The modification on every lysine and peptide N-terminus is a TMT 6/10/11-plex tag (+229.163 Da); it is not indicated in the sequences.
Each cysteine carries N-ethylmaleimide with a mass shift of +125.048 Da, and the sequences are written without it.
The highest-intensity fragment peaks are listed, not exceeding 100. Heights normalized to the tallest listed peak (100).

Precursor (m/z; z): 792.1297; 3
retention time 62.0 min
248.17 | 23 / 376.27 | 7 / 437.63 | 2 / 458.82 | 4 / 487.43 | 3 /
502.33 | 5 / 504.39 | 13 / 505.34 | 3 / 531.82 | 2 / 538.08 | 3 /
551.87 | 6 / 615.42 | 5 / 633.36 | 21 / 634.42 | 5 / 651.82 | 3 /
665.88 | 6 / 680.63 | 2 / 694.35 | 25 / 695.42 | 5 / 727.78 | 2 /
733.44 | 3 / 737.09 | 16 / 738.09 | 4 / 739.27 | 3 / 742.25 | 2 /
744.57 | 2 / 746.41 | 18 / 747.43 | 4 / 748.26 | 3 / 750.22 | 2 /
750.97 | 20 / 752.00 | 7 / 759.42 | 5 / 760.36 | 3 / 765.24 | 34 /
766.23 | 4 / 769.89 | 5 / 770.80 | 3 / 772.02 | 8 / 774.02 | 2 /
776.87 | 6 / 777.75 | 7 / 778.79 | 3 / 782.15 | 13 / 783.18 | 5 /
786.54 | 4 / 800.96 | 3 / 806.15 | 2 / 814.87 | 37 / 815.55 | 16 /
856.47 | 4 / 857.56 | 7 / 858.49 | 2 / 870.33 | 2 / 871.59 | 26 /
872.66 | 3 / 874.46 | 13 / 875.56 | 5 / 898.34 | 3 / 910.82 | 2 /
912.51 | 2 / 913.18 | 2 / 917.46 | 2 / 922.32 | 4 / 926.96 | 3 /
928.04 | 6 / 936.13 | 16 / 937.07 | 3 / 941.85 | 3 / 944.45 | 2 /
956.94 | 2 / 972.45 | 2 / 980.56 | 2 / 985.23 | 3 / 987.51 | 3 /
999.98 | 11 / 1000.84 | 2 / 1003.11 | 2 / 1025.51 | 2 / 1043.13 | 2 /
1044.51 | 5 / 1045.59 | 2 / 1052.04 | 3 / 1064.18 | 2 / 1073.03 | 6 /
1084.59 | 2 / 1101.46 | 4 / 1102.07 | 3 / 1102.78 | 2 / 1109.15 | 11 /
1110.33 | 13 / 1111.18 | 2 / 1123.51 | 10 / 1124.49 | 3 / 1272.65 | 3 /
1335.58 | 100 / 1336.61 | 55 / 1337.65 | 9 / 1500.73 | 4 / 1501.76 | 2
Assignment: SKLESVCGIQLEQK 99%
Molecular formula: C96[13C]12H183N22[15N]3O31S
Error: +5.3 ppm
Cleavages seen: 10 of 13
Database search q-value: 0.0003
Neutral mass: 2373.367 Da
Peak identities:
mz,ion
376.27,y(1)+
504.39,y(2)+
633.36,y(3)+
746.41,y(4)+
874.46,y(5)+
987.51,y(6)+
1272.65,y(8)+
458.82,b(4)++
502.33,b(5)++
1102.78,b(6)+
551.87,b(6)++
665.88,b(7)++
694.35,b(8)++
750.97,b(9)++
814.87,b(10)++
871.59,b(11)++
936.13,b(12)++
999.98,b(13)++
615.42,y(3)-H2O+
856.47,y(5)-H2O+
505.34,y(2)+ iso1
634.42,y(3)+ iso1
747.43,y(4)+ iso1
875.56,y(5)+ iso1

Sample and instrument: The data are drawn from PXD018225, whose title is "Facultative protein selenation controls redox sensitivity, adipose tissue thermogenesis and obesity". Organism of origin: Mus musculus. Enzymatic digestion was performed using trypsin. Acquisition details: instrument LTQ Orbitrap Velos, fragmentation CID. The fragment scans are low resolution (about ±0.5 m/z).